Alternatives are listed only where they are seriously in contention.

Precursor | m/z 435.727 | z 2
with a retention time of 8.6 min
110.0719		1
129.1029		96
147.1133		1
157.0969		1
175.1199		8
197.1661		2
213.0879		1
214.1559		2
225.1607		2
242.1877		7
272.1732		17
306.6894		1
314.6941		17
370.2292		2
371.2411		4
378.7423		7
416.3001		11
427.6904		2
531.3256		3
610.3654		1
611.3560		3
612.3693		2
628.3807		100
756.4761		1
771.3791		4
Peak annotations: {"175.1199": "y1", "272.1732": "y2", "771.3791": "y7", "157.0969": "b2", "129.1029": "a2", "213.0879": "int. DP"}
Top candidate: VGNNVDPR [0.95]
Mods: none
Matched intensity: 43%
Bond coverage: 4 of 7
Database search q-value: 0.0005
Source protein: Menaquinone biosynthesis decarboxylase (C3Y92_10255, A0A4P6HLL4)
Residues: 408-415
Observed mass: 869.439 Da
Order not shown by the fragments: N3-D6

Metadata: Conditions of this sample: material: cells; genotype: wild type; treatment: electron donor: methanol; dose: 20 mM; medium: sulfate basal medium with cobalt and vitamin B12; time: mid-exponential phase. For digestion, trypsin was used. Recorded with HCD fragmentation (instrument: Orbitrap Exploris 480).